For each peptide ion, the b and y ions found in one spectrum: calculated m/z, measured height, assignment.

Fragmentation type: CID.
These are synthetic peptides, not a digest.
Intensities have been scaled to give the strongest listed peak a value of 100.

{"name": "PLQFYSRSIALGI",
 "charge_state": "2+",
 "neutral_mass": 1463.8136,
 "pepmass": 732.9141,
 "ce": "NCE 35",
 "MZ": [302.2074, 339.2027, 373.2445, 446.7374, 486.3286, 490.2822, 546.7955, 573.3607, 582.3140, 627.8457, 638.8561, 649.3344, 667.3668, 816.4938, 892.4676, 979.5571, 1092.5836, 1126.6255, 1163.6207, 1254.6841, 1276.7048, 1333.7263],
 "RelativeIntensity": [5, 7, 5, 2, 3, 5, 11, 24, 100, 3, 80, 8, 16, 10, 7, 12, 27, 10, 32, 6, 3, 1],
 "annotation": ["y3", "b3", "y4", "b7++", "y5", "y9++", "b9++", "y6", "b10++", "y11++", "b11++", "b5", "b12++", "y8", "b7", "y9", "b9", "y10", "b10", "y11", "b11", "b12"]}

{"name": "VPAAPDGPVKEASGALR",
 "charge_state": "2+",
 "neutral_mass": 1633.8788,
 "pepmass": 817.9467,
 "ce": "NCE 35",
 "MZ": [268.1656, 339.2027, 359.2401, 416.2616, 436.2554, 466.7636, 503.2936, 514.2984, 542.8091, 551.2824, 574.3307, 600.3226, 608.3038, 610.3195, 638.8303, 648.8489, 684.3675, 703.3734, 705.3566, 719.8860, 730.8908, 768.4125, 804.4250, 831.4683, 930.5367, 932.5200, 1027.5895, 1061.5626, 1084.6110, 1132.5997, 1199.6378, 1296.6907, 1367.7278, 1438.7649, 1460.7744],
 "RelativeIntensity": [3, 16, 1, 3, 1, 2, 7, 5, 34, 33, 13, 5, 3, 2, 1, 100, 26, 19, 6, 28, 3, 79, 9, 8, 4, 4, 14, 6, 84, 3, 5, 71, 4, 6, 2],
 "annotation": ["b3", "b4", "y3", "y4", "b5", "b10++", "y5", "y10++", "y11++", "b6", "y6", "y12++", "b7", "b13++", "b14++", "y13++", "y14++", "y7", "b8", "y15++", "b16++", "y16++", "b9", "y8", "y9", "b10", "y10", "b11", "y11", "b12", "y12", "y13", "y14", "y15", "b16"]}

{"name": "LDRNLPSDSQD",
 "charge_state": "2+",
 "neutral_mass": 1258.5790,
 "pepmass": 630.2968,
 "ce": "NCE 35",
 "MZ": [349.1354, 456.2327, 464.1623, 499.2623, 516.2413, 551.1943, 563.7780, 573.7547, 612.3464, 648.2471, 709.3992, 761.3312, 796.4312, 911.4581, 998.4902, 1031.4752],
 "RelativeIntensity": [4, 1, 3, 9, 5, 2, 30, 3, 100, 49, 5, 3, 7, 14, 9, 2],
 "annotation": ["y3", "b8++", "y4", "b4", "y9++", "y5", "b10++", "y10++", "b5", "y6", "b6", "y7", "b7", "b8", "b9", "y9"]}

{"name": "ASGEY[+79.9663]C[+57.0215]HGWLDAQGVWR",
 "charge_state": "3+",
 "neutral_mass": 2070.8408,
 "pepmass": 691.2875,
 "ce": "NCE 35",
 "MZ": [345.1405, 358.6956, 361.1983, 416.2090, 443.1335, 460.2667, 471.6442, 472.7511, 517.2881, 564.6839, 565.7907, 588.1701, 594.3015, 621.2259, 645.3467, 662.8309, 714.2579, 716.3839, 742.8463, 778.2872, 806.7980, 831.4108, 856.3322, 864.3611, 885.2597, 928.8823, 942.2812, 944.4948, 949.3718, 957.3931, 1000.9091, 1128.3605, 1130.5741, 1187.5956, 1241.4446],
 "RelativeIntensity": [3, 2, 10, 2, 1, 4, 3, 4, 28, 11, 2, 3, 2, 5, 18, 7, 6, 21, 4, 15, 3, 32, 6, 38, 2, 4, 1, 17, 9, 100, 2, 2, 1, 2, 2],
 "annotation": ["b4", "y6++", "y2", "y7++", "b7++", "y3", "b8++", "y8++", "y4", "b9++", "y9++", "b5", "y10++", "b10++", "y5", "y11++", "b12++", "y6", "y12++", "b13++", "b14++", "y7", "b15++", "y13++", "b7", "y14++", "b8", "y8", "b16++", "y15++", "y16++", "b9", "y9", "y10", "b10"]}

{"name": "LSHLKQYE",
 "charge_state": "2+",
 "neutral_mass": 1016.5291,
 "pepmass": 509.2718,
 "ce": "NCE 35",
 "MZ": [148.0604, 201.1234, 311.1237, 338.1823, 409.2138, 435.7452, 439.1823, 451.2664, 452.7298, 567.2773, 579.3613, 680.3614, 707.4199, 817.4203, 870.4832],
 "RelativeIntensity": [1, 1, 9, 7, 100, 29, 2, 8, 20, 12, 3, 15, 6, 6, 8],
 "annotation": ["y1", "b2", "y2", "b3", "y6++", "b7++", "y3", "b4", "y7++", "y4", "b5", "y5", "b6", "y6", "b7"]}